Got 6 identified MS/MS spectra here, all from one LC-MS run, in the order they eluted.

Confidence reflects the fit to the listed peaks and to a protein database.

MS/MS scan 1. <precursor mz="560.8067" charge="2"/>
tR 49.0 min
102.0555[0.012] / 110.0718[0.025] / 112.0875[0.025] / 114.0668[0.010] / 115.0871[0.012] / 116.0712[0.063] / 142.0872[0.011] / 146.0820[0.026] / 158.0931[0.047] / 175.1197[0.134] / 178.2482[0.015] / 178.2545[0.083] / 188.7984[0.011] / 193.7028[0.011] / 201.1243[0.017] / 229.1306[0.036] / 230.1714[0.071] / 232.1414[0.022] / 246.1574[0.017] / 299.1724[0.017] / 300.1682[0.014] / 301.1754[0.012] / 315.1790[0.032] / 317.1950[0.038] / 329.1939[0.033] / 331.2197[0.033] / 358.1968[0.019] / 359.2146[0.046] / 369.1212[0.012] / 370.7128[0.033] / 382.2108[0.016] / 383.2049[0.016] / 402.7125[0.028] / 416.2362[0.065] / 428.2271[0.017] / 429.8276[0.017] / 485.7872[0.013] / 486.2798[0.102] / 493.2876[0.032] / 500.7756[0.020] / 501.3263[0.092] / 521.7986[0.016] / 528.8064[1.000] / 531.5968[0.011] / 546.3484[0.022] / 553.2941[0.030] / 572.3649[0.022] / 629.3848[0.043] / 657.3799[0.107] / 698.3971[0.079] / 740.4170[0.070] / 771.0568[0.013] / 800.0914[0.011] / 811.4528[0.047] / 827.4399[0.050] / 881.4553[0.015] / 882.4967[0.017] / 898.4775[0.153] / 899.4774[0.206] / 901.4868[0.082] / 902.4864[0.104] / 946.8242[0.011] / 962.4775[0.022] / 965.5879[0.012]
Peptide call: [TMT6plex]-EGIQM[Oxidation]AAR
Match probability: 0.99
Matched peaks:
102.0555[0.012] (imm. E) / 110.0718[0.025] (?) / 112.0875[0.025] (imm. R-NH3) / 114.0668[0.010] (?) / 115.0871[0.012] (?) / 116.0712[0.063] (?) / 142.0872[0.011] (?) / 146.0820[0.026] (?) / 158.0931[0.047] (y1-NH3) / 175.1197[0.134] (y1) / 178.2482[0.015] (?) / 178.2545[0.083] (?) / 188.7984[0.011] (?) / 193.7028[0.011] (?) / 201.1243[0.017] (?) / 229.1306[0.036] (y2-NH3) / 230.1714[0.071] (whole tag) / 232.1414[0.022] (?) / 246.1574[0.017] (y2) / 299.1724[0.017] (?) / 300.1682[0.014] (y3-NH3) / 301.1754[0.012] (?) / 315.1790[0.032] (?) / 317.1950[0.038] (y3) / 329.1939[0.033] (?) / 331.2197[0.033] (a1) / 358.1968[0.019] (?) / 359.2146[0.046] (b1) / 369.1212[0.012] (?) / 370.7128[0.033] (?) / 382.2108[0.016] (?) / 383.2049[0.016] (?) / 402.7125[0.028] (?) / 416.2362[0.065] (b2) / 428.2271[0.017] (?) / 429.8276[0.017] (?) / 485.7872[0.013] (?) / 486.2798[0.102] (?) / 493.2876[0.032] (?) / 500.7756[0.020] (?) / 501.3263[0.092] (a3) / 521.7986[0.016] (?) / 528.8064[1.000] (parent-CH4SO²⁺) / 531.5968[0.011] (?) / 546.3484[0.022] (?) / 553.2941[0.030] (?) / 572.3649[0.022] (?) / 629.3848[0.043] (a4) / 657.3799[0.107] (b4) / 698.3971[0.079] (y7-CH4SO) / 740.4170[0.070] (b5-CH4SO) / 771.0568[0.013] (?) / 800.0914[0.011] (?) / 811.4528[0.047] (b6-CH4SO) / 827.4399[0.050] (?) / 881.4553[0.015] (?) / 882.4967[0.017] (b7-CH4SO) / 898.4775[0.153] (?) / 899.4774[0.206] (?) / 901.4868[0.082] (?) / 902.4864[0.104] (?) / 946.8242[0.011] (?) / 962.4775[0.022] (?) / 965.5879[0.012] (?)

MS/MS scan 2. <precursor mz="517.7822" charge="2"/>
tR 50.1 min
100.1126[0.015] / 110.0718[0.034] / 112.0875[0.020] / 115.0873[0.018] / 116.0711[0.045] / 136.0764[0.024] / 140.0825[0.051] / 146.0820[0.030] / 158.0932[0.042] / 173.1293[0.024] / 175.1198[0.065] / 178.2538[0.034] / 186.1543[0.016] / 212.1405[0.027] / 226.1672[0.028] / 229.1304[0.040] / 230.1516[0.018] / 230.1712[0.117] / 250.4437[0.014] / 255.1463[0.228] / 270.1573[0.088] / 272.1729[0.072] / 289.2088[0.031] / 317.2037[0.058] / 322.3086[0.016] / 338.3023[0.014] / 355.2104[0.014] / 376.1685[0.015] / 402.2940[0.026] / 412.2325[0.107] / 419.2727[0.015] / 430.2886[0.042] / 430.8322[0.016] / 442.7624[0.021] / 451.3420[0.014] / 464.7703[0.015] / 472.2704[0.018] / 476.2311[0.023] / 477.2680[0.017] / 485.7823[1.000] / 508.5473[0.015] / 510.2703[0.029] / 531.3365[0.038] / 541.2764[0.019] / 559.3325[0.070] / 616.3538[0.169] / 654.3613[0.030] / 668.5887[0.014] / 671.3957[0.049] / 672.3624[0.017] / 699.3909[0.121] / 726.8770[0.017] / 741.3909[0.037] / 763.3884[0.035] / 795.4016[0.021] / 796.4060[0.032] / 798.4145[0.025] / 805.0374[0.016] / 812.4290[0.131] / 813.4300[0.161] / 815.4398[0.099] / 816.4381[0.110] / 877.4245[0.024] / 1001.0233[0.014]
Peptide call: [TMT6plex]-SLEGM[Oxidation]PR
Match probability: 0.99
Matched peaks:
100.1126[0.015] (?) / 110.0718[0.034] (?) / 112.0875[0.020] (imm. R-NH3) / 115.0873[0.018] (?) / 116.0711[0.045] (?) / 136.0764[0.024] (?) / 140.0825[0.051] (?) / 146.0820[0.030] (?) / 158.0932[0.042] (y1-NH3) / 173.1293[0.024] (?) / 175.1198[0.065] (y1) / 178.2538[0.034] (?) / 186.1543[0.016] (?) / 212.1405[0.027] (?) / 226.1672[0.028] (?) / 229.1304[0.040] (?) / 230.1516[0.018] (?) / 230.1712[0.117] (whole tag) / 250.4437[0.014] (?) / 255.1463[0.228] (y2-NH3) / 270.1573[0.088] (?) / 272.1729[0.072] (y2) / 289.2088[0.031] (a1) / 317.2037[0.058] (b1) / 322.3086[0.016] (?) / 338.3023[0.014] (?) / 355.2104[0.014] (y3-CH4SO) / 376.1685[0.015] (?) / 402.2940[0.026] (a2) / 412.2325[0.107] (y4-CH4SO) / 419.2727[0.015] (?) / 430.2886[0.042] (b2) / 430.8322[0.016] (?) / 442.7624[0.021] (?) / 451.3420[0.014] (?) / 464.7703[0.015] (?) / 472.2704[0.018] (?) / 476.2311[0.023] (y4) / 477.2680[0.017] (?) / 485.7823[1.000] (parent-CH4SO²⁺) / 508.5473[0.015] (?) / 510.2703[0.029] (?) / 531.3365[0.038] (a3) / 541.2764[0.019] (y5-CH4SO) / 559.3325[0.070] (b3) / 616.3538[0.169] (b4) / 654.3613[0.030] (y6-CH4SO) / 668.5887[0.014] (?) / 671.3957[0.049] (?) / 672.3624[0.017] (?) / 699.3909[0.121] (b5-CH4SO) / 726.8770[0.017] (?) / 741.3909[0.037] (?) / 763.3884[0.035] (b5) / 795.4016[0.021] (?) / 796.4060[0.032] (?) / 798.4145[0.025] (?) / 805.0374[0.016] (?) / 812.4290[0.131] (?) / 813.4300[0.161] (?) / 815.4398[0.099] (?) / 816.4381[0.110] (?) / 877.4245[0.024] (?) / 1001.0233[0.014] (?)

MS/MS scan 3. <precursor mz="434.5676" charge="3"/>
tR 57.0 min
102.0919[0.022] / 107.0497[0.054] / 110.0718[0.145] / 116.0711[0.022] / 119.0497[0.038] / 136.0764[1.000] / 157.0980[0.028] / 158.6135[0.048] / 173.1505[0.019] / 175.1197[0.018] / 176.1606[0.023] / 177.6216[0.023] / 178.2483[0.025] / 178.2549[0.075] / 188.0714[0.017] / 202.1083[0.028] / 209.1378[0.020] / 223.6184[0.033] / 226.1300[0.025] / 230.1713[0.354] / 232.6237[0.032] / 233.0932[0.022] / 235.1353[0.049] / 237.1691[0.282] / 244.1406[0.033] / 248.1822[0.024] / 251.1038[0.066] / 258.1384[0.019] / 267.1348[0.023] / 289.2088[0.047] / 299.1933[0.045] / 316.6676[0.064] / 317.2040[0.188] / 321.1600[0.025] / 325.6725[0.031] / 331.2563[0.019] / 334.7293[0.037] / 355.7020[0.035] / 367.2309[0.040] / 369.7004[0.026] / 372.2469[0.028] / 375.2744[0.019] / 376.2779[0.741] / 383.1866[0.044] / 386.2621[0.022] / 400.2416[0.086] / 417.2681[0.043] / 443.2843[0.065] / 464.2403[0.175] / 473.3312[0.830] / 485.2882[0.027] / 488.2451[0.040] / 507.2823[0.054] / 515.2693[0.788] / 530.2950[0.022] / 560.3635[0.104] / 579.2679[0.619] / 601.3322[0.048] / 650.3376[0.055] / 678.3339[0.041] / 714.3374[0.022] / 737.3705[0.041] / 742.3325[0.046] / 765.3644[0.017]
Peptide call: [TMT6plex]-SM[Oxidation]DYSPK[TMT6plex]
Match probability: 0.99
Matched peaks:
102.0919[0.022] (?) / 107.0497[0.054] (?) / 110.0718[0.145] (?) / 116.0711[0.022] (?) / 119.0497[0.038] (?) / 136.0764[1.000] (imm. Y) / 157.0980[0.028] (?) / 158.6135[0.048] (?) / 173.1505[0.019] (?) / 175.1197[0.018] (?) / 176.1606[0.023] (?) / 177.6216[0.023] (?) / 178.2483[0.025] (?) / 178.2549[0.075] (?) / 188.0714[0.017] (?) / 202.1083[0.028] (?) / 209.1378[0.020] (?) / 223.6184[0.033] (?) / 226.1300[0.025] (?) / 230.1713[0.354] (whole tag) / 232.6237[0.032] (?) / 233.0932[0.022] (internal-YS-H2O) / 235.1353[0.049] (?) / 237.1691[0.282] (y2²⁺) / 244.1406[0.033] (?) / 248.1822[0.024] (?) / 251.1038[0.066] (internal-YS) / 258.1384[0.019] (?) / 267.1348[0.023] (?) / 289.2088[0.047] (a1) / 299.1933[0.045] (?) / 316.6676[0.064] (?) / 317.2040[0.188] (b1) / 321.1600[0.025] (?) / 325.6725[0.031] (?) / 331.2563[0.019] (?) / 334.7293[0.037] (?) / 355.7020[0.035] (?) / 367.2309[0.040] (?) / 369.7004[0.026] (?) / 372.2469[0.028] (?) / 375.2744[0.019] (?) / 376.2779[0.741] (y1) / 383.1866[0.044] (?) / 386.2621[0.022] (?) / 400.2416[0.086] (b2-CH4SO) / 417.2681[0.043] (?) / 443.2843[0.065] (?) / 464.2403[0.175] (b2) / 473.3312[0.830] (y2) / 485.2882[0.027] (?) / 488.2451[0.040] (?) / 507.2823[0.054] (?) / 515.2693[0.788] (b3-CH4SO) / 530.2950[0.022] (?) / 560.3635[0.104] (y3) / 579.2679[0.619] (b3) / 601.3322[0.048] (?) / 650.3376[0.055] (?) / 678.3339[0.041] (b4-CH4SO) / 714.3374[0.022] (a4) / 737.3705[0.041] (?) / 742.3325[0.046] (b4) / 765.3644[0.017] (b5-CH4SO)

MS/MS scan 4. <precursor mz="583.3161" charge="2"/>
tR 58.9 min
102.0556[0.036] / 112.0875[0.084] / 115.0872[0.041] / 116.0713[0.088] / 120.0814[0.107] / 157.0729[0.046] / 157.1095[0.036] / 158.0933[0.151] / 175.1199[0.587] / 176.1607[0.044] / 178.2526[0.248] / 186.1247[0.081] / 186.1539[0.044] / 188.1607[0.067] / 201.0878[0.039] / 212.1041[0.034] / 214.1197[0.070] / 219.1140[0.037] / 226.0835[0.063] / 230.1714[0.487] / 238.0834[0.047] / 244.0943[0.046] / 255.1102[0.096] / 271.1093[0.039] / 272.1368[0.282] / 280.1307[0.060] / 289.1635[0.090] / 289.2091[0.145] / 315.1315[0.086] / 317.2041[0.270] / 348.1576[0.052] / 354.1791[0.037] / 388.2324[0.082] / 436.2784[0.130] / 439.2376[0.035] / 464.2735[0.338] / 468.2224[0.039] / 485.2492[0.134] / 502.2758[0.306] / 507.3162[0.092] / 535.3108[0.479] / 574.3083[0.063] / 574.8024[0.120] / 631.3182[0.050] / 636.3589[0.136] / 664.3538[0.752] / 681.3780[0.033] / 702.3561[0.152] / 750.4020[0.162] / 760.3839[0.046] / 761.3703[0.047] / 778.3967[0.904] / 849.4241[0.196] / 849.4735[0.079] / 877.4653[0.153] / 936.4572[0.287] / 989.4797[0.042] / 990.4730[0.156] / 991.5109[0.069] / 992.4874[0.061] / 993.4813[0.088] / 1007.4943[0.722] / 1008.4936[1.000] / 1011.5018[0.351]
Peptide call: [TMT6plex]-SFAENVNR
Match probability: 0.99
Matched peaks:
102.0556[0.036] (imm. E) / 112.0875[0.084] (imm. R-NH3) / 115.0872[0.041] (?) / 116.0713[0.088] (?) / 120.0814[0.107] (imm. F) / 157.0729[0.046] (?) / 157.1095[0.036] (y1-H2O) / 158.0933[0.151] (y1-NH3) / 175.1199[0.587] (y1) / 176.1607[0.044] (?) / 178.2526[0.248] (?) / 186.1247[0.081] (internal-NV-CO) / 186.1539[0.044] (?) / 188.1607[0.067] (?) / 201.0878[0.039] (internal-AE) / 212.1041[0.034] (?) / 214.1197[0.070] (internal-NV) / 219.1140[0.037] (internal-FA) / 226.0835[0.063] (internal-EN-H2O) / 230.1714[0.487] (whole tag) / 238.0834[0.047] (?) / 244.0943[0.046] (internal-EN) / 255.1102[0.096] (?) / 271.1093[0.039] (?) / 272.1368[0.282] (y2-NH3) / 280.1307[0.060] (?) / 289.1635[0.090] (y2) / 289.2091[0.145] (a1) / 315.1315[0.086] (internal-AEN) / 317.2041[0.270] (b1) / 348.1576[0.052] (internal-FAE) / 354.1791[0.037] (?) / 388.2324[0.082] (y3) / 436.2784[0.130] (a2) / 439.2376[0.035] (?) / 464.2735[0.338] (b2) / 468.2224[0.039] (?) / 485.2492[0.134] (y4-NH3) / 502.2758[0.306] (y4) / 507.3162[0.092] (a3) / 535.3108[0.479] (b3) / 574.3083[0.063] (parent-H2O²⁺) / 574.8024[0.120] (parent-NH3²⁺) / 631.3182[0.050] (y5) / 636.3589[0.136] (a4) / 664.3538[0.752] (b4) / 681.3780[0.033] (?) / 702.3561[0.152] (y6) / 750.4020[0.162] (a5) / 760.3839[0.046] (b5-H2O) / 761.3703[0.047] (b5-NH3) / 778.3967[0.904] (b5) / 849.4241[0.196] (y7) / 849.4735[0.079] (a6) / 877.4653[0.153] (b6) / 936.4572[0.287] (?) / 989.4797[0.042] (?) / 990.4730[0.156] (?) / 991.5109[0.069] (b7) / 992.4874[0.061] (?) / 993.4813[0.088] (?) / 1007.4943[0.722] (?) / 1008.4936[1.000] (?) / 1011.5018[0.351] (?)

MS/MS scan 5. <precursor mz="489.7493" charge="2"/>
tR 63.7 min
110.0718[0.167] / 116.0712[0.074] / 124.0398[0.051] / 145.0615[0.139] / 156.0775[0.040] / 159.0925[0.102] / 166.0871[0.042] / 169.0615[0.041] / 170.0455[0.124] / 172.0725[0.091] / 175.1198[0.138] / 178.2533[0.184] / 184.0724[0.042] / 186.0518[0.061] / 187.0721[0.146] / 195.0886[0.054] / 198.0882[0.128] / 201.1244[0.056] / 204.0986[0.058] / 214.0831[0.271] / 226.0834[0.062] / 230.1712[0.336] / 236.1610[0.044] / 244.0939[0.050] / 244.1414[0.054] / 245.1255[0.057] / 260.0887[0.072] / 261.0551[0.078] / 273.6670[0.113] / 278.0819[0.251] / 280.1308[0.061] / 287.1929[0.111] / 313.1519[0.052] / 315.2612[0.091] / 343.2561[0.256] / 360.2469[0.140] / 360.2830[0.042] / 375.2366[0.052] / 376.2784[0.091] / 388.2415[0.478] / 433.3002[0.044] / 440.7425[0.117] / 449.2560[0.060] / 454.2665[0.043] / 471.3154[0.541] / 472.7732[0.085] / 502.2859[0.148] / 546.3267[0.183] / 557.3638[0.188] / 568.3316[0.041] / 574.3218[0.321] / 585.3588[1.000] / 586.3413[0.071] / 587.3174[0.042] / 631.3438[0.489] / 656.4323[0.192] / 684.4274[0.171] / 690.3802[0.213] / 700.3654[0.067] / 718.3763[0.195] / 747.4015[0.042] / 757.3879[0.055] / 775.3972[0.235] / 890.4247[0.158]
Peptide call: [TMT6plex]-GTWGSGNA
Match probability: 0.98
Matched peaks:
110.0718[0.167] (?) / 116.0712[0.074] (?) / 124.0398[0.051] (?) / 145.0615[0.139] (?) / 156.0775[0.040] (?) / 159.0925[0.102] (imm. W) / 166.0871[0.042] (?) / 169.0615[0.041] (?) / 170.0455[0.124] (?) / 172.0725[0.091] (?) / 175.1198[0.138] (?) / 178.2533[0.184] (?) / 184.0724[0.042] (?) / 186.0518[0.061] (?) / 187.0721[0.146] (y2-NH3) / 195.0886[0.054] (?) / 198.0882[0.128] (?) / 201.1244[0.056] (?) / 204.0986[0.058] (y2) / 214.0831[0.271] (?) / 226.0834[0.062] (?) / 230.1712[0.336] (whole tag) / 236.1610[0.044] (?) / 244.0939[0.050] (y3-NH3) / 244.1414[0.054] (?) / 245.1255[0.057] (?) / 260.0887[0.072] (?) / 261.0551[0.078] (?) / 273.6670[0.113] (?) / 278.0819[0.251] (?) / 280.1308[0.061] (?) / 287.1929[0.111] (b1) / 313.1519[0.052] (?) / 315.2612[0.091] (?) / 343.2561[0.256] (?) / 360.2469[0.140] (a2) / 360.2830[0.042] (?) / 375.2366[0.052] (?) / 376.2784[0.091] (?) / 388.2415[0.478] (b2) / 433.3002[0.044] (?) / 440.7425[0.117] (?) / 449.2560[0.060] (?) / 454.2665[0.043] (?) / 471.3154[0.541] (?) / 472.7732[0.085] (?) / 502.2859[0.148] (?) / 546.3267[0.183] (a3) / 557.3638[0.188] (?) / 568.3316[0.041] (?) / 574.3218[0.321] (b3) / 585.3588[1.000] (?) / 586.3413[0.071] (?) / 587.3174[0.042] (?) / 631.3438[0.489] (b4) / 656.4323[0.192] (?) / 684.4274[0.171] (?) / 690.3802[0.213] (a5) / 700.3654[0.067] (b5-H2O) / 718.3763[0.195] (b5) / 747.4015[0.042] (a6) / 757.3879[0.055] (b6-H2O) / 775.3972[0.235] (b6) / 890.4247[0.158] (?)

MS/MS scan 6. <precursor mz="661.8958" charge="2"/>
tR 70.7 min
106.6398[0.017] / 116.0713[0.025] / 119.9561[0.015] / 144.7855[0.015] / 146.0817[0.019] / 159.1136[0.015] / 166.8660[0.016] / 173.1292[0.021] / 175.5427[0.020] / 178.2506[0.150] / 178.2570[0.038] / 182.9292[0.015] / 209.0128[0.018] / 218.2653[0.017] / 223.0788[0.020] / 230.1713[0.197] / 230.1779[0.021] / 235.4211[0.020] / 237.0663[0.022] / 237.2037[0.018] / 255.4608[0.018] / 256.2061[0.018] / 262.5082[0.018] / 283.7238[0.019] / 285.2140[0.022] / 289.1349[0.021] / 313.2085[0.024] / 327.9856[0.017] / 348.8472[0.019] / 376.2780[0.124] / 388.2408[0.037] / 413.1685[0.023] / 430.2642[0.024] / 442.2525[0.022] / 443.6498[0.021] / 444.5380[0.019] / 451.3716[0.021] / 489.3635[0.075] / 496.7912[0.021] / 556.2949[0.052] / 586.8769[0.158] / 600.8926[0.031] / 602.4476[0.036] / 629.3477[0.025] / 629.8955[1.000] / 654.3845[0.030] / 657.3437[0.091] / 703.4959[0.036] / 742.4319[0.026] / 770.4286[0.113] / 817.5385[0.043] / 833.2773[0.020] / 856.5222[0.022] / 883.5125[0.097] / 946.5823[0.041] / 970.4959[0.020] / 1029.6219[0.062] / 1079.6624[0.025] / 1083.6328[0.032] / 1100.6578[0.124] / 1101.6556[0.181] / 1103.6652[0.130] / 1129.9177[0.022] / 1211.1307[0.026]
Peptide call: [TMT6plex]-M[Oxidation]ENTLIK[TMT6plex]
Match probability: 0.90
Matched peaks:
106.6398[0.017] (?) / 116.0713[0.025] (?) / 119.9561[0.015] (?) / 144.7855[0.015] (?) / 146.0817[0.019] (?) / 159.1136[0.015] (?) / 166.8660[0.016] (?) / 173.1292[0.021] (?) / 175.5427[0.020] (?) / 178.2506[0.150] (?) / 178.2570[0.038] (?) / 182.9292[0.015] (?) / 209.0128[0.018] (?) / 218.2653[0.017] (?) / 223.0788[0.020] (?) / 230.1713[0.197] (whole tag) / 230.1779[0.021] (?) / 235.4211[0.020] (?) / 237.0663[0.022] (?) / 237.2037[0.018] (?) / 255.4608[0.018] (?) / 256.2061[0.018] (?) / 262.5082[0.018] (?) / 283.7238[0.019] (?) / 285.2140[0.022] (?) / 289.1349[0.021] (?) / 313.2085[0.024] (?) / 327.9856[0.017] (?) / 348.8472[0.019] (?) / 376.2780[0.124] (y1) / 388.2408[0.037] (?) / 413.1685[0.023] (?) / 430.2642[0.024] (?) / 442.2525[0.022] (b2-CH4SO) / 443.6498[0.021] (?) / 444.5380[0.019] (?) / 451.3716[0.021] (?) / 489.3635[0.075] (y2) / 496.7912[0.021] (?) / 556.2949[0.052] (b3-CH4SO) / 586.8769[0.158] (?) / 600.8926[0.031] (?) / 602.4476[0.036] (y3) / 629.3477[0.025] (?) / 629.8955[1.000] (parent-CH4SO²⁺) / 654.3845[0.030] (?) / 657.3437[0.091] (b4-CH4SO) / 703.4959[0.036] (y4) / 742.4319[0.026] (?) / 770.4286[0.113] (b5-CH4SO) / 817.5385[0.043] (y5) / 833.2773[0.020] (?) / 856.5222[0.022] (?) / 883.5125[0.097] (b6-CH4SO) / 946.5823[0.041] (y6) / 970.4959[0.020] (?) / 1029.6219[0.062] (?) / 1079.6624[0.025] (?) / 1083.6328[0.032] (?) / 1100.6578[0.124] (?) / 1101.6556[0.181] (?) / 1103.6652[0.130] (?) / 1129.9177[0.022] (?) / 1211.1307[0.026] (?)

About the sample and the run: Sample source (organism): Desulfitobacterium hafniense DCB-2. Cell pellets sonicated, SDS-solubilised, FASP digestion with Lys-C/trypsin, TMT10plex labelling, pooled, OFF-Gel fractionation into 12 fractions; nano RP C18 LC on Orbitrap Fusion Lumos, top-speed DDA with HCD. Recorded for this sample: strain: DCB-2; material: cells; extract: OFF-Gel peptide fraction; fraction: 08. For digestion, trypsin was used. Measured on Orbitrap Fusion Lumos (HCD).